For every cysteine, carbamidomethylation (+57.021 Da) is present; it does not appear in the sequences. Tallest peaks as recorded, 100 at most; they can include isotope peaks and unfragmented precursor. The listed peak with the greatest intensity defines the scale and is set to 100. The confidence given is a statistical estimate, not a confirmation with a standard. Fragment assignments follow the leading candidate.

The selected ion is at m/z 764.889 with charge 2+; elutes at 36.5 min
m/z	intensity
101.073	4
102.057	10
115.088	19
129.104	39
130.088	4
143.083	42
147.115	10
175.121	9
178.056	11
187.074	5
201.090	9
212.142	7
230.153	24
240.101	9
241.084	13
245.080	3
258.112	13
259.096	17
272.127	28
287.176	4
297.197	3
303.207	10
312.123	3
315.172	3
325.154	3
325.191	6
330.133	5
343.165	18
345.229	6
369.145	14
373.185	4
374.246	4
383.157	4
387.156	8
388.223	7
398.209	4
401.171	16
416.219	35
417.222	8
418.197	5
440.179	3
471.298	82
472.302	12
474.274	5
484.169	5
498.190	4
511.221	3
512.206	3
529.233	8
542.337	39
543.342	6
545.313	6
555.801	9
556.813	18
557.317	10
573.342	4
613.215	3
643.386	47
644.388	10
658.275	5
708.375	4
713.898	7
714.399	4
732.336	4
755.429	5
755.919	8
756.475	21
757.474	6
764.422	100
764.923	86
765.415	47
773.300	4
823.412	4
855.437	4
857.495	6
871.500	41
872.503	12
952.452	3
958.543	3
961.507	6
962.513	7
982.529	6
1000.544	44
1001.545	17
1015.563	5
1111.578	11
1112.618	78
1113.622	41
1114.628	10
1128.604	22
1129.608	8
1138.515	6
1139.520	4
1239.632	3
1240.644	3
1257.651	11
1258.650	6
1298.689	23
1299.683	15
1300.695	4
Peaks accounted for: 147.115: y1 +K, 303.207: y3 +GV, 374.246: y4 +A, 471.298: y5 +P, 542.337: y6 +A, 643.386: y7 +T, 756.475: y8 +L, 871.500: y9 +D, 1000.544: y10 +E, 1128.604: y11 +Q, 1257.651: y12 +E, 143.083: b2 +AA, 272.127: b3 +E, 401.171: b4 +E, 529.233: b5 +Q, 658.275: b6 +E, 773.300: b7 +D, 129.104: y1-H2O, 130.088: y1-NH3, 982.529: y10-H2O, 1111.578: y11-NH3, 555.801: y11-H2O 2+, 1239.632: y12-H2O, 383.157: b4-H2O, 511.221: b5-H2O, 512.206: b5-NH3, 1138.515: b11-NH3, 115.088: a2, 201.090: internal AE, 240.101: internal EQ-H2O, 241.084: internal EE-H2O, 245.080: internal ED, 258.112: internal EQ, 259.096: internal EE, 312.123: internal AEE-H2O, 325.191: internal PAGV, 330.133: internal AEE, 369.145: internal EEQ-H2O, 387.156: internal EEQ, 101.073: immonium Q, 102.057: immonium E, 472.302: y5 M+1, 543.342: y6 M+1, 644.388: y7 M+1, 757.474: y8 M+1, 872.503: y9 M+1, 1001.545: y10 M+1, 1129.608: y11 M+1, 1139.520: b11-NH3 M+1, 1240.644: y12-H2O M+1, 1258.650: y12 M+1
Sequences that fit: {"AAEEQEDLTAPAGVK": "99%"}
Formula: C64H105N17O26; Calculated mass: 1527.7417 Da; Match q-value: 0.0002; Source protein: RNA polymerase sigma factor SigA (rpoD, A0AAW9JNF9); Location: 87-101; Organism: Carnobacterium maltaromaticum; Neutral mass: 1527.763 Da; Residues whose order the peaks leave open: G13-V14

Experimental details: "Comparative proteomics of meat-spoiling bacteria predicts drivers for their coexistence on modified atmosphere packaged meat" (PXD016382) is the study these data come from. Proteolysis was carried out with trypsin. Instrument = Q Exactive HF-X; fragmentation = HCD.